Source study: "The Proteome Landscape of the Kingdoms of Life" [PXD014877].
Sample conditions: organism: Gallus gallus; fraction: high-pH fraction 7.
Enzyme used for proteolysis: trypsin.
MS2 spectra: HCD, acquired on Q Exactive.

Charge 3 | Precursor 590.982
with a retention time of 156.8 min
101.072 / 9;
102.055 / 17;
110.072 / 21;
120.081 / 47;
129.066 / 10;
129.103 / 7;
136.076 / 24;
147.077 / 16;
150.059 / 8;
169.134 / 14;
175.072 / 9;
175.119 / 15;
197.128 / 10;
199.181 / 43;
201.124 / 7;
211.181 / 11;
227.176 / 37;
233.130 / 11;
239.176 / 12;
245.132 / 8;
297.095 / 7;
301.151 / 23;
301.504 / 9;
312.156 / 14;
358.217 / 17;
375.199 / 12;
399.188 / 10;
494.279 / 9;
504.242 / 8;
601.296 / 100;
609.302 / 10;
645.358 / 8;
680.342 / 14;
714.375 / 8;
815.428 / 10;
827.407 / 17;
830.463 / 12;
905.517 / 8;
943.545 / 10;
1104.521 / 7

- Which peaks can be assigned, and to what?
  102.055 -> imm(E) | 147.077 -> internal SS-28 | 169.134 -> internal PV-28 | 175.072 -> internal SS | 175.119 -> y1 | 197.128 -> internal PV | 199.181 -> a2 | 227.176 -> b2 | 245.132 -> internal LM | 301.151 -> y5^2 | 312.156 -> internal PVD | 358.217 -> b3 | 375.199 -> y3 | 399.188 -> internal PVDS | 504.242 -> y4 | 601.296 -> y5 | 714.375 -> y6 | 815.428 -> y7 | 1104.521 -> y10

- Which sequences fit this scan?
  * ILMLPVDSSTLPEAER - 99%

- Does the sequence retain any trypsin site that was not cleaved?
  Zero.

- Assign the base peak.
  mz=601.296; ion=y5; description=the last 5 residues (PEAER), charge 1+